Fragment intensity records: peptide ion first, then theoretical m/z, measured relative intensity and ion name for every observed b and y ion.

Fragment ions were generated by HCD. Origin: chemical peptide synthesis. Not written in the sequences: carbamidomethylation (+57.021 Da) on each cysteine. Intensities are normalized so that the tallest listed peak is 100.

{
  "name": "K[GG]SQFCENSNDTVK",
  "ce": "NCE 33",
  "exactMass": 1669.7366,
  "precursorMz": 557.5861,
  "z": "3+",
  "masses": [147.11, 246.18, 303.16, 330.18, 347.23, 458.24, 462.26, 576.30, 605.30, 663.33, 765.33, 777.37, 894.38, 906.42, 1066.45],
  "heights": [32, 20, 12, 28, 23, 94, 13, 34, 87, 88, 24, 100, 12, 61, 14],
  "annotation": ["y1", "y2", "b4^2", "b2", "y3", "b3", "y4", "y5", "b4", "y6", "b5", "y7", "b6", "y8", "y9"]
}

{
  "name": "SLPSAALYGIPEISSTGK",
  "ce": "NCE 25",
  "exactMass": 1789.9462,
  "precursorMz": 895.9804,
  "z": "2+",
  "masses": [201.12, 204.13, 298.18, 305.18, 392.21, 456.25, 479.25, 527.28, 592.33, 640.37, 795.92, 803.43, 818.43, 860.45, 931.51, 973.54, 988.53, 1151.59, 1264.68, 1335.72, 1406.75, 1493.78, 1590.84],
  "heights": [2, 2, 1, 2, 2, 3, 7, 9, 3, 7, 100, 5, 65, 5, 10, 5, 53, 46, 19, 14, 4, 2, 4],
  "annotation": ["b2", "y2", "b3", "y3", "y4", "b5", "y5", "b6", "y6", "b7", "y16^2", "b8", "y8", "b9", "y9", "b10", "y10", "y11", "y12", "y13", "y14", "y15", "y16"]
}

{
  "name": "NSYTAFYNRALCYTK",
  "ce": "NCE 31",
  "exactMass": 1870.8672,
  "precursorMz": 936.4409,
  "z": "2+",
  "masses": [147.11, 202.08, 248.16, 365.15, 411.22, 466.19, 537.23, 571.25, 668.33, 684.34, 703.85, 754.37, 755.38, 835.90, 879.42, 911.48, 1025.52, 1117.51, 1188.58, 1301.63, 1335.65, 1406.69, 1461.66, 1507.74, 1624.72, 1670.80, 1725.77],
  "heights": [57, 86, 100, 79, 71, 43, 14, 79, 14, 21, 21, 36, 29, 50, 36, 14, 43, 14, 86, 50, 71, 71, 36, 64, 21, 14, 14],
  "annotation": ["y1", "b2", "y2", "b3", "y3", "b4", "b5", "y4", "y10^2", "y5", "y11^2", "y12^2", "y6", "y13^2", "y14^2", "y7", "y8", "b9", "y9", "b11", "y10", "y11", "b12", "y12", "b13", "y13", "b14"]
}

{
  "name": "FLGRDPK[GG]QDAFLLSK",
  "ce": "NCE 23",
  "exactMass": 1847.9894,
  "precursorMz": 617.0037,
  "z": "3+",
  "masses": [147.11, 234.14, 261.16, 347.23, 460.31, 461.26, 464.75, 528.78, 586.30, 589.31, 607.38, 621.81, 630.85, 678.42, 695.35, 751.89, 766.41, 793.45, 794.93, 808.43, 851.47, 851.95, 921.50, 928.50],
  "heights": [2, 4, 11, 2, 2, 2, 14, 10, 6, 28, 4, 6, 46, 5, 2, 4, 3, 12, 100, 5, 16, 12, 11, 2],
  "annotation": ["y1", "y2", "b2", "y3", "y4", "y8^2", "b7^2", "b8^2", "b9^2", "b5", "y5", "b10^2", "y10^2", "y6", "b11^2", "b12^2", "y12^2", "y7", "y13^2", "b13^2", "y14^2", "b14^2", "y8", "b7"]
}

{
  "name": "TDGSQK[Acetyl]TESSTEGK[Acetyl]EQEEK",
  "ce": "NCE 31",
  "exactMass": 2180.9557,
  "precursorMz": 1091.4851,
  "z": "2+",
  "masses": [147.11, 276.16, 361.14, 489.19, 533.26, 659.30, 662.30, 832.40, 889.43, 1018.47, 1119.52, 1206.55, 1293.58, 1422.62, 1523.67, 1693.78],
  "heights": [6, 12, 10, 13, 38, 17, 47, 13, 79, 39, 44, 40, 100, 54, 85, 12],
  "annotation": ["y1", "y2", "b4", "b5", "y4", "b6", "y5", "y6", "y7", "y8", "y9", "y10", "y11", "y12", "y13", "y14"]
}